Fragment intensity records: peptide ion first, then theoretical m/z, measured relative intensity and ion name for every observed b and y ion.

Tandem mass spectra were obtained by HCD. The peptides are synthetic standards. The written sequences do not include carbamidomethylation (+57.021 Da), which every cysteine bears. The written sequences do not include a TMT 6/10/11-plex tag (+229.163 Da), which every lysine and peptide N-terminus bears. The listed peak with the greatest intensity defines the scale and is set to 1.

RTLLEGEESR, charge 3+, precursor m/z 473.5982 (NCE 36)
moz: 175.119 | int: 0.290 | label: y1+
moz: 193.639 | int: 0.100 | label: b1++
moz: 244.163 | int: 0.100 | label: b2++
moz: 262.151 | int: 1.000 | label: y2+
moz: 300.705 | int: 0.100 | label: b3++
moz: 357.247 | int: 0.090 | label: b4++
moz: 386.271 | int: 0.030 | label: b1+
moz: 391.194 | int: 0.250 | label: y3+
moz: 421.768 | int: 0.280 | label: b5++
moz: 450.279 | int: 0.140 | label: b6++
moz: 514.801 | int: 0.710 | label: b7++
moz: 520.236 | int: 0.080 | label: y4+
moz: 577.258 | int: 0.660 | label: y5+
moz: 579.322 | int: 0.850 | label: b8++
moz: 600.403 | int: 0.020 | label: b3+
moz: 622.838 | int: 0.210 | label: b9++
moz: 706.300 | int: 0.460 | label: y6+
moz: 819.384 | int: 0.150 | label: y7+
moz: 842.530 | int: 0.020 | label: b5+
moz: 899.551 | int: 0.030 | label: b6+
moz: 932.468 | int: 0.070 | label: y8+
moz: 1028.594 | int: 0.040 | label: b7+
moz: 1033.516 | int: 0.040 | label: y9+

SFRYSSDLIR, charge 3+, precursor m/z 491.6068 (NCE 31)
moz: 175.119 | int: 0.380 | label: y1+
moz: 288.203 | int: 0.030 | label: y2+
moz: 310.690 | int: 0.150 | label: b3++
moz: 317.202 | int: 0.040 | label: b1+
moz: 392.221 | int: 0.020 | label: b4++
moz: 401.287 | int: 0.350 | label: y3+
moz: 427.224 | int: 0.030 | label: y7++
moz: 435.737 | int: 0.020 | label: b5++
moz: 464.271 | int: 0.060 | label: b2+
moz: 479.253 | int: 0.020 | label: b6++
moz: 516.314 | int: 0.070 | label: y4+
moz: 536.767 | int: 1.000 | label: b7++
moz: 578.809 | int: 0.020 | label: y9++
moz: 593.309 | int: 0.480 | label: b8++
moz: 603.346 | int: 0.320 | label: y5+
moz: 649.851 | int: 0.250 | label: b9++
moz: 690.378 | int: 0.160 | label: y6+
moz: 853.441 | int: 0.140 | label: y7+
moz: 1072.526 | int: 0.040 | label: b7+
moz: 1185.610 | int: 0.050 | label: b8+

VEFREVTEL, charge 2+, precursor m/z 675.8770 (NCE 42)
moz: 132.102 | int: 0.167 | label: y1+
moz: 329.239 | int: 0.562 | label: b1+
moz: 362.192 | int: 0.042 | label: y3+
moz: 381.229 | int: 0.510 | label: b4++
moz: 445.750 | int: 0.323 | label: b5++
moz: 458.281 | int: 1.000 | label: b2+
moz: 495.285 | int: 0.062 | label: b6++
moz: 545.808 | int: 0.094 | label: b7++
moz: 605.350 | int: 0.458 | label: b3+
moz: 610.330 | int: 0.240 | label: b8++
moz: 746.404 | int: 0.104 | label: y6+
moz: 890.493 | int: 0.042 | label: b5+
moz: 893.473 | int: 0.531 | label: y7+
moz: 1022.515 | int: 0.188 | label: y8+

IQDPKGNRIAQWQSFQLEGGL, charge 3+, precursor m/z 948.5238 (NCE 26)
moz: 132.102 | int: 0.047 | label: y1+
moz: 189.123 | int: 0.047 | label: y2+
moz: 246.145 | int: 0.062 | label: y3+
moz: 343.254 | int: 0.062 | label: b1+
moz: 375.187 | int: 0.078 | label: y4+
moz: 488.271 | int: 0.094 | label: y5+
moz: 586.340 | int: 1.000 | label: b3+
moz: 616.330 | int: 0.062 | label: y6+
moz: 776.472 | int: 0.047 | label: b10++
moz: 840.501 | int: 0.141 | label: b11++
moz: 850.430 | int: 0.031 | label: y8+
moz: 933.541 | int: 0.219 | label: b12++
moz: 997.570 | int: 0.188 | label: b13++
moz: 1041.086 | int: 0.078 | label: b14++
moz: 1114.621 | int: 0.188 | label: b15++
moz: 1129.616 | int: 0.891 | label: y18++
moz: 1178.650 | int: 0.359 | label: b16++
moz: 1235.192 | int: 0.172 | label: b17++
moz: 1251.159 | int: 0.047 | label: y20++
moz: 1299.713 | int: 0.047 | label: b18++

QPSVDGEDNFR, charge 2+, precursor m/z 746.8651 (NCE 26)
moz: 175.119 | int: 0.100 | label: y1+
moz: 322.187 | int: 0.030 | label: y2+
moz: 358.229 | int: 1.000 | label: b1+
moz: 436.230 | int: 0.430 | label: y3+
moz: 455.282 | int: 0.020 | label: b2+
moz: 542.314 | int: 0.030 | label: b3+
moz: 551.257 | int: 0.100 | label: y4+
moz: 568.254 | int: 0.050 | label: y10++
moz: 641.382 | int: 0.080 | label: b4+
moz: 737.321 | int: 0.680 | label: y6+
moz: 756.409 | int: 0.560 | label: b5+
moz: 813.430 | int: 0.020 | label: b6+
moz: 852.348 | int: 0.040 | label: y7+
moz: 942.473 | int: 0.110 | label: b7+
moz: 951.417 | int: 0.020 | label: y8+
moz: 1038.449 | int: 0.030 | label: y9+
moz: 1057.500 | int: 0.330 | label: b8+
moz: 1135.501 | int: 0.950 | label: y10+
moz: 1171.543 | int: 0.060 | label: b9+
moz: 1318.611 | int: 0.050 | label: b10+

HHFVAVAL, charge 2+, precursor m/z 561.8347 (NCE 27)
moz: 132.102 | int: 0.010 | label: y1+
moz: 203.139 | int: 0.060 | label: y2+
moz: 302.207 | int: 0.010 | label: y3+
moz: 367.229 | int: 0.020 | label: b1+
moz: 373.245 | int: 0.010 | label: y4+
moz: 375.716 | int: 0.240 | label: b4++
moz: 411.235 | int: 1.000 | label: b5++
moz: 460.769 | int: 0.530 | label: b6++
moz: 496.287 | int: 0.310 | label: b7++
moz: 504.288 | int: 0.040 | label: b2+
moz: 651.356 | int: 0.030 | label: b3+
moz: 750.425 | int: 0.040 | label: b4+
moz: 821.462 | int: 0.040 | label: b5+
moz: 920.530 | int: 0.020 | label: b6+

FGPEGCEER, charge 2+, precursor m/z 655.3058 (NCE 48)
moz: 175.119 | int: 1.000 | label: y1+
moz: 304.162 | int: 0.550 | label: y2+
moz: 377.239 | int: 0.330 | label: b1+
moz: 433.204 | int: 0.050 | label: y3+
moz: 434.260 | int: 0.480 | label: b2+
moz: 467.190 | int: 0.010 | label: y8++
moz: 531.313 | int: 0.020 | label: b3+
moz: 593.235 | int: 0.030 | label: y4+
moz: 650.256 | int: 0.180 | label: y5+
moz: 660.355 | int: 0.140 | label: b4+
moz: 717.377 | int: 0.110 | label: b5+
moz: 779.299 | int: 0.020 | label: y6+
moz: 876.352 | int: 0.030 | label: y7+
moz: 877.408 | int: 0.030 | label: b6+
moz: 933.373 | int: 0.060 | label: y8+
moz: 1006.450 | int: 0.010 | label: b7+